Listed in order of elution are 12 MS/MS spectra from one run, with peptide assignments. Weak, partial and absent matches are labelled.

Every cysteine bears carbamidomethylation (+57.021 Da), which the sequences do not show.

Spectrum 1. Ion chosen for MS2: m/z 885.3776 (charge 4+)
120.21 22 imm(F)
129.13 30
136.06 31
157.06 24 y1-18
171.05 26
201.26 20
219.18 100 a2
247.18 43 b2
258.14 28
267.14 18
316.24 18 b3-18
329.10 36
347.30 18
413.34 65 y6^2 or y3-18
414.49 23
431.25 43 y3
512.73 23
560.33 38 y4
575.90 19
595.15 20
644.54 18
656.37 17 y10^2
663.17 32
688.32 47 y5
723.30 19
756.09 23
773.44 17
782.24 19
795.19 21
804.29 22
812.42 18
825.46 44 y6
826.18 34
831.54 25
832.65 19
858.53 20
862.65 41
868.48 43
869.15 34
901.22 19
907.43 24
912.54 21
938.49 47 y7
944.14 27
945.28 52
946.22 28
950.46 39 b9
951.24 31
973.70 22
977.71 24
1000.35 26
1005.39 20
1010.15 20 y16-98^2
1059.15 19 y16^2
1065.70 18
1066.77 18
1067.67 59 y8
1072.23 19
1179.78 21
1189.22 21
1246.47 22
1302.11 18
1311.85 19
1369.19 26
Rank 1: VFSTSAIDEDNENEHQDDT[+79.9663]EDQ[+0.9840]IHKEQQR [80%]
Neutral mass: 3537.481 Da

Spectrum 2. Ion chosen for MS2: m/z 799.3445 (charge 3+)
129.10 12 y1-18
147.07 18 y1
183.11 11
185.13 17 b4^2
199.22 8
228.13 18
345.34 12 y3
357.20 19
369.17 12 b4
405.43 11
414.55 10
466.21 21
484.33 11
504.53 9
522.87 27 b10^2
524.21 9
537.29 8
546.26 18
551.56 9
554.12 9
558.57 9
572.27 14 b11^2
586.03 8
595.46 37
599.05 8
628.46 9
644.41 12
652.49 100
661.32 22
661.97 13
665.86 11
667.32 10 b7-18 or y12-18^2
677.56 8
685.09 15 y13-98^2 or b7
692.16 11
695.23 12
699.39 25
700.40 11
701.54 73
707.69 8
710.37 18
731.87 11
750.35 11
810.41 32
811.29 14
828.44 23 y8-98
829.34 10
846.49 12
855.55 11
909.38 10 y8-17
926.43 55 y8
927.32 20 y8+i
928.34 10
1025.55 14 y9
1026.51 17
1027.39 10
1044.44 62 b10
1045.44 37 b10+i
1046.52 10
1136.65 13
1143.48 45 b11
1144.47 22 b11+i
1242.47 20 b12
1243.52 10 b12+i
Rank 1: SGSHSNDEDDVVQVPETSS[+79.9663]PTK selected as M+1 [75%] or SGSHSNDEDDVVQVPETS[+79.9663]SPTK selected as M+1 [15%]
Protein's organism: Saccharomyces cerevisiae
Neutral mass: 2395.012 Da (M+1 peak)

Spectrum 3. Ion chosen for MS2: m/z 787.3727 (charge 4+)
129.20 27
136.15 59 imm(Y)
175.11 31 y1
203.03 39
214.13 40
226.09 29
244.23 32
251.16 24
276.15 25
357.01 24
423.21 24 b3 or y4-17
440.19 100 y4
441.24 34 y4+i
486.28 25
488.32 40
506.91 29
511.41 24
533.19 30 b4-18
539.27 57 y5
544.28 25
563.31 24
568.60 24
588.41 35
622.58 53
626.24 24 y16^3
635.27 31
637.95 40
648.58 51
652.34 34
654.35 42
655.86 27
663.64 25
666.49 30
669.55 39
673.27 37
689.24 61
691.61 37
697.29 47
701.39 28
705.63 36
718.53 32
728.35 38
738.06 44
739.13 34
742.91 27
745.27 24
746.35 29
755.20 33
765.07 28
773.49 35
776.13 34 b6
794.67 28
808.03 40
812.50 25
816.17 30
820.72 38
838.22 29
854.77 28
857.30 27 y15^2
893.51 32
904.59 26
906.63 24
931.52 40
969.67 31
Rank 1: FM[+15.9949]QQPQPEHMYPVNQSNT[+79.9663]PQKVPPAR selected as M+1 [70%]
Neutral mass: 3145.462 Da (M+1 peak)

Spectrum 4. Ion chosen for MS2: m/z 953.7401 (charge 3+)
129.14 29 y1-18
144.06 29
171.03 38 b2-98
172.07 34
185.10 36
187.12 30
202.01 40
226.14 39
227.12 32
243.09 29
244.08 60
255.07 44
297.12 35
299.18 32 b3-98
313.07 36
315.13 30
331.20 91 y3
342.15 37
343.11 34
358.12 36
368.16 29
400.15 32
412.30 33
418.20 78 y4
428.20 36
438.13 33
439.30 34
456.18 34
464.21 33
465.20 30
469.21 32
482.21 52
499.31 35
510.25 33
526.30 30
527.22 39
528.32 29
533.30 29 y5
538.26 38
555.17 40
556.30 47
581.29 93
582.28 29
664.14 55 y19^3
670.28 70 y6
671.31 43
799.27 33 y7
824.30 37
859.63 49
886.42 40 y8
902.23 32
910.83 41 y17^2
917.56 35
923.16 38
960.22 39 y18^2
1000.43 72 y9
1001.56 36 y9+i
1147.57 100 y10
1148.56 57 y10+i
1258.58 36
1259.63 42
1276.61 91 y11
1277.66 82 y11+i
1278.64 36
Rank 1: TS[+79.9663]QSNVGDAVGNADSVEFNSEHDSPSK selected as M+1 [50%] or TSQS[+79.9663]NVGDAVGNADSVEFNSEHDSPSK selected as M+1 [20%] or T[+79.9663]SQSNVGDAVGNADSVEFNSEHDSPSK selected as M+1 [15%] or TSQSNVGDAVGNADS[+79.9663]VEFNSEHDSPSK selected as M+1 [10%]
Protein's organism: Saccharomyces cerevisiae
Neutral mass: 2858.198 Da (M+1 peak)

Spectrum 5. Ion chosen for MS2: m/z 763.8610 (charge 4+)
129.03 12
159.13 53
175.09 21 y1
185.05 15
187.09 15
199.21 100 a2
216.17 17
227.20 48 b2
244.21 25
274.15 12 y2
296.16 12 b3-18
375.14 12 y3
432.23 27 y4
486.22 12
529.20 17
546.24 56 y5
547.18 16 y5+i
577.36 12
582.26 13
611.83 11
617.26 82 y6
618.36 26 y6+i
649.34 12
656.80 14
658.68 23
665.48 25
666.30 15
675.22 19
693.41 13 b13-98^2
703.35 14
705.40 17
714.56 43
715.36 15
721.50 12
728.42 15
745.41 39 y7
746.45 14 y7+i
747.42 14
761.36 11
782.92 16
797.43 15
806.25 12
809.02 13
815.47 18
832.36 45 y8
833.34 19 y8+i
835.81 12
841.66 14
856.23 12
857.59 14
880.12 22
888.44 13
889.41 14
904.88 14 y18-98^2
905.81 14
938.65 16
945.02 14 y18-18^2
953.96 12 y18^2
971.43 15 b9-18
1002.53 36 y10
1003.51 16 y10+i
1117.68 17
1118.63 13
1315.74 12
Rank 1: LLSTPS[+79.9663]PVNRSHNSS[+79.9663]PTNGLSQANGTVR selected as M+1 [35%] or LLS[+79.9663]TPSPVNRSHNSSPT[+79.9663]N[+0.9840]GLSQANGTVR [15%] or LLST[+79.9663]PSPVNRSHNSS[+79.9663]PTNGLSQANGTVR selected as M+1 [10%] or LLSTPS[+79.9663]PVNRSHNS[+79.9663]SPTNGLSQANGTVR selected as M+1 [10%]
Neutral mass: 3051.415 Da (M+1 peak)

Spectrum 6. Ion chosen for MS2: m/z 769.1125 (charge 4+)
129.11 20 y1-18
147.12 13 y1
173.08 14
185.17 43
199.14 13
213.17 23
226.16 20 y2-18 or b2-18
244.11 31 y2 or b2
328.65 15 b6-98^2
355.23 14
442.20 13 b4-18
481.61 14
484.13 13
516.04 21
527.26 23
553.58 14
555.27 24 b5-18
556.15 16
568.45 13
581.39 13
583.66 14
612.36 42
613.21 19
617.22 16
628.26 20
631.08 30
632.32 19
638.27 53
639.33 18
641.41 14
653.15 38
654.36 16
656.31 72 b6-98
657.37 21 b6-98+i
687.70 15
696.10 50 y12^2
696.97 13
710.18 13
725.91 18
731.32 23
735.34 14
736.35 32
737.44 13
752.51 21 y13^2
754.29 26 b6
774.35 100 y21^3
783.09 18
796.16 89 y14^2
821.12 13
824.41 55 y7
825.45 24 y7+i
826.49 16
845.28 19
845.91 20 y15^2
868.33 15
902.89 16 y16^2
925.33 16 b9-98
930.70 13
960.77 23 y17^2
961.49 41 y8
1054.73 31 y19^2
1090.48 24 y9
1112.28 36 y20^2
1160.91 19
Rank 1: SRESIT[+79.9663]PN[+0.9840]GMDDVSISNVEHPRPTEPK [65%] or SRES[+79.9663]ITPNGMDDVSISNVEHPRPTEPK selected as M+1 [15%] or S[+79.9663]RESITPNGMDDVSISNVEHPRPTEPK selected as M+1 [10%]
Protein's organism: Saccharomyces cerevisiae
Neutral mass: 3072.421 Da

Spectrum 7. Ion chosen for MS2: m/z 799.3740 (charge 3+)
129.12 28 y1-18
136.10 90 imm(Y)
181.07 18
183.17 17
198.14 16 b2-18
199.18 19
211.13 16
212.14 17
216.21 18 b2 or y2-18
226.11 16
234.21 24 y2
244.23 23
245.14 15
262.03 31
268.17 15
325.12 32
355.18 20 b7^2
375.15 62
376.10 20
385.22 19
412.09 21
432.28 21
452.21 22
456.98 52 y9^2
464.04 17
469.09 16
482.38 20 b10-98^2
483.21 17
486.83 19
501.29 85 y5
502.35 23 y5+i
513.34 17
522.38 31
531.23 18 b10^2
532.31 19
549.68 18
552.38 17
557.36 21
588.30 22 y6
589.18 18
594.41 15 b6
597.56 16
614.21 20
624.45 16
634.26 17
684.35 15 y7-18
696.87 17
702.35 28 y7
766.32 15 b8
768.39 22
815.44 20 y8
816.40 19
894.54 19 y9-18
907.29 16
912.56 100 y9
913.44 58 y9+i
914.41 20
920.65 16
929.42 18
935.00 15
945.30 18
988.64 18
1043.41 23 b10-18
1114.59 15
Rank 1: KSSFGSDGNT[+79.9663]AYSTPLNSPGLSK selected as M+1 [30%] or KSS[+79.9663]FGSDGNTAYSTPLNSPGLSK selected as M+1 [20%] or KSSFGS[+79.9663]DGNTAYSTPLNSPGLSK selected as M+1 [15%] or KS[+79.9663]SFGSDGNTAYSTPLNSPGLSK selected as M+1 [15%]
Neutral mass: 2395.100 Da (M+1 peak)

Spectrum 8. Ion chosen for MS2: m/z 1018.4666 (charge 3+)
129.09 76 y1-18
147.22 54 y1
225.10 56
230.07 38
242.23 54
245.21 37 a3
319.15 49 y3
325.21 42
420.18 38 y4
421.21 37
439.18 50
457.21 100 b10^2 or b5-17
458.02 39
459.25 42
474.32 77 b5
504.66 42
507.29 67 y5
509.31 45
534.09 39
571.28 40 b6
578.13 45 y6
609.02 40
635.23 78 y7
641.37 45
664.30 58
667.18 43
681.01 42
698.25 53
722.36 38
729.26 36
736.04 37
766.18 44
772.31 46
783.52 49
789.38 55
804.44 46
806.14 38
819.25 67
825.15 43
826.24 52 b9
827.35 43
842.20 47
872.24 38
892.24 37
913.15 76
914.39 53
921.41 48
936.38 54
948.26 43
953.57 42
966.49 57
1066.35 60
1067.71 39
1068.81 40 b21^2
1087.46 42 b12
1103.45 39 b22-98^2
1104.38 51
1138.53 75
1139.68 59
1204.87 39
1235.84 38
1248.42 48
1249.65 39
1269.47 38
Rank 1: KGSSNPPSASSSNNNFLQATFS[+79.9663]NGASTATK selected as M+1 [25%] or KGSSNPPSASS[+79.9663]SNNNFLQATFSN[+0.9840]GASTATK [15%] or KGSSNPPSAS[+79.9663]SSNNNFLQATFSNGASTATK selected as M+1 [10%] or KGSSNPPSASSSNNNFLQAT[+79.9663]FSNGASTATK selected as M+1 [10%]
Neutral mass: 3052.378 Da (M+1 peak)

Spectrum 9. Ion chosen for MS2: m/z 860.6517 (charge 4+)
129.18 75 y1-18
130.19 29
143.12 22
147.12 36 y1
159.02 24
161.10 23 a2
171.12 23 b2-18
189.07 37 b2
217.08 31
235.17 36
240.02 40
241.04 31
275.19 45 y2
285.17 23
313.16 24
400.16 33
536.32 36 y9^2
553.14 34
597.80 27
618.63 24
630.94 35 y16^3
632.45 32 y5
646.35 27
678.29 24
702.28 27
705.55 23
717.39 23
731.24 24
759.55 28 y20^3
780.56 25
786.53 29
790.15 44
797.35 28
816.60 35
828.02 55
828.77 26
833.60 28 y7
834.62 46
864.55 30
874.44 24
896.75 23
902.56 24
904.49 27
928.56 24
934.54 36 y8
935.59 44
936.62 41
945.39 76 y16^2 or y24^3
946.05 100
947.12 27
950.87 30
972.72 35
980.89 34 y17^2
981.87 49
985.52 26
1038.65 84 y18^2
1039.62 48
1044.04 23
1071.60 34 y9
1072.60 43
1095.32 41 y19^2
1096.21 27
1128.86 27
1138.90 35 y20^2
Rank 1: STSTNDFS[+79.9663]ENSLDAPHDQEVIHTSNPFLKK selected as M+1 [45%] or STST[+79.9663]NDFSENSLDAPHDQEVIHTSNPFLKK selected as M+1 [35%] or STSTNDFSENS[+79.9663]LDAPHDQEVIHTSNPFLKK selected as M+1 [10%]
Protein's organism: Saccharomyces cerevisiae
Neutral mass: 3438.578 Da (M+1 peak)

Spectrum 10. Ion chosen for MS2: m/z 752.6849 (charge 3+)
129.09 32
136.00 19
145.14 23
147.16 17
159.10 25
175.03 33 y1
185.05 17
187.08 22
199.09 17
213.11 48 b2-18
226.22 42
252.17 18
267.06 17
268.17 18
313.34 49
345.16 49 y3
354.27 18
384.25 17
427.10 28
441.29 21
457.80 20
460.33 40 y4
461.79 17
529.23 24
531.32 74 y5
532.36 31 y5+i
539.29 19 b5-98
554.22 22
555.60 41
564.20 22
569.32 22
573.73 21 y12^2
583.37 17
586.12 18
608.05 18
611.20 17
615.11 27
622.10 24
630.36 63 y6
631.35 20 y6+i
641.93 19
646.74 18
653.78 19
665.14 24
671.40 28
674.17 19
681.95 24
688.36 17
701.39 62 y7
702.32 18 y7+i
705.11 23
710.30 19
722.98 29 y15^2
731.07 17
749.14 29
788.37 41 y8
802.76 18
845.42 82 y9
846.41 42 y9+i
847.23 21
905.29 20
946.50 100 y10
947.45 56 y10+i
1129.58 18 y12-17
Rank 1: ETT[+79.9663]PQSSNSPSITGSAVADVAR selected as M+1 [50%] or ET[+79.9663]TPQSSNSPSITGSAVADVAR selected as M+1 [15%] or ETTPQSSNS[+79.9663]PSITGSAVADVAR selected as M+1 [15%] or ETTPQS[+79.9663]SNSPSITGSAVADVAR selected as M+1 [10%]
Protein's organism: Saccharomyces cerevisiae
Neutral mass: 2255.033 Da (M+1 peak)

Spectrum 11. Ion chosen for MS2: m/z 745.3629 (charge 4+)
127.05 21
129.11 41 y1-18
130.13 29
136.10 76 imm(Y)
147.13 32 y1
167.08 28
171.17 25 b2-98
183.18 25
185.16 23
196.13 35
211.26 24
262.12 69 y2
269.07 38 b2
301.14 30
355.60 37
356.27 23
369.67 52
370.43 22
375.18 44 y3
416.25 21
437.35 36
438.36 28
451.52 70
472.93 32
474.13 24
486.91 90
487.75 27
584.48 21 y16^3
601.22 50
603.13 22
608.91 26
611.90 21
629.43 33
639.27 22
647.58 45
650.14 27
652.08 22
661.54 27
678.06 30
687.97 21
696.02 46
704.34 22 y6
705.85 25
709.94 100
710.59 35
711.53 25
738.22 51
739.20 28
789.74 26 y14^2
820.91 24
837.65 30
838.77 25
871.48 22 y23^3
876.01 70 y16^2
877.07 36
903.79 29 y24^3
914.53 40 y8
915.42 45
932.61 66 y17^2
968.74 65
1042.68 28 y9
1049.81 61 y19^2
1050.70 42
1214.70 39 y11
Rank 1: TS[+79.9663]PVDYHYAIGDLNHGDKPITEVIDK selected as M+1 [90%]
Matched intensity: 32%
Protein's organism: Saccharomyces cerevisiae
Neutral mass: 2977.422 Da (M+1 peak)

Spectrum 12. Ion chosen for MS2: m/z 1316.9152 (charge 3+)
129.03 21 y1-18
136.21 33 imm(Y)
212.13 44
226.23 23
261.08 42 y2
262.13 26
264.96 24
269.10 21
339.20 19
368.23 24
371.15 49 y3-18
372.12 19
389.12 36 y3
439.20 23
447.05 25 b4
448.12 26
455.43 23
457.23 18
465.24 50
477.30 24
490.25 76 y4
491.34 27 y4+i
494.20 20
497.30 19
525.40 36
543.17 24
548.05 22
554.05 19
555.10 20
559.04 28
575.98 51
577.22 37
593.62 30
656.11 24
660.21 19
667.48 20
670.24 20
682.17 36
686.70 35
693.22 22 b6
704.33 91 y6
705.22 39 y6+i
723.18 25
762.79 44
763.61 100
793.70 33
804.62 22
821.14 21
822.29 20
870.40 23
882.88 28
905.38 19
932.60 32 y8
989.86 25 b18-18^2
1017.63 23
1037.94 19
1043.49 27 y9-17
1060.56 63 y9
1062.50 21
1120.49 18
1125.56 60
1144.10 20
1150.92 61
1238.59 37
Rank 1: SEDDFVGGS[+79.9663]DEDIGNYESQGLEPGPNVQEVTITQNK selected as M+1 [40%] or SEDDFVGGSDEDIGNYES[+79.9663]QGLEPGPNVQEVTITQNK selected as M+1 [30%] or SEDDFVGGSDEDIGNY[+79.9663]ESQGLEPGPNVQEVTITQNK selected as M+1 [15%]
Protein's organism: Saccharomyces cerevisiae
Neutral mass: 3947.724 Da (M+1 peak)

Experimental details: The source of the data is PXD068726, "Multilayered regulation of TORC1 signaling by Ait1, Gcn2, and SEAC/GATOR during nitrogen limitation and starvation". Derived from Saccharomyces cerevisiae. Cleaved with trypsin. Tandem mass spectra were obtained on Orbitrap Fusion Lumos. Fragments were measured at unit resolution, so match them within 0.5 m/z.